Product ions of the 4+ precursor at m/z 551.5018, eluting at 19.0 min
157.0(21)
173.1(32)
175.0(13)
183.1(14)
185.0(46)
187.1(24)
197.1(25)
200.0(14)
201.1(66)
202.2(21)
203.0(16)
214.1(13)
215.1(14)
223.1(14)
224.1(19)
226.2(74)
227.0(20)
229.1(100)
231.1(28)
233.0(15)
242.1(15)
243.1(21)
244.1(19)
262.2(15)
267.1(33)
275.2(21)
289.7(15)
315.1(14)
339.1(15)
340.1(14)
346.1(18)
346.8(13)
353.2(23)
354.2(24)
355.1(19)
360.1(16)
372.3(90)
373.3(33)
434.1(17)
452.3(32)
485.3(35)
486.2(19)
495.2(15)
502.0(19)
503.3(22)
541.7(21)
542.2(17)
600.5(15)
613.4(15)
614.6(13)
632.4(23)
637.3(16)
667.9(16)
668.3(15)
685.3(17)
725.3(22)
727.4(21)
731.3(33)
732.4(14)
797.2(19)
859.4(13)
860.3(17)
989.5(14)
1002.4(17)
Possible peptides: {"VEMYSGSDDDDDFNKLPKK": "near certain, 99%"}
PTMs: none
Chemical formula: C94H143N23O36S
Theoretical neutral mass: 2201.9787 Da
Intensity explained: 33%
Cleavages seen: 10 of 18
Protein match: Eukaryotic translation initiation factor 5B (EIF5B, O60841)
Observed mass: 2201.978 Da
Residues whose order the peaks leave open: V1-E2, Y4-S7, D12-F13
Fragment ions: 201.1 a2, 229.1 b2, 275.2 y2, 354.2 y3-H2O, 360.1 b3, 372.3 y3, 373.3 y3 isotope, 485.3 y4, 613.4 y5, 667.9 y11^2+, 725.3 y12^2+, 727.4 y6, 860.3 b15^2+, 989.5 y8

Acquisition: Sample from Homo sapiens. Cell lysis, immunoprecipitation with anti-S2P-RNAPII or IgG, on-bead digestion; EvoSep ONE LC coupled to Orbitrap Fusion Lumos with FAIMS Pro, label-free quantitation. Digestion was done with trypsin. How were the spectra acquired? On Orbitrap Fusion Lumos, using HCD. Expect fragment mass errors of up to 0.5 m/z.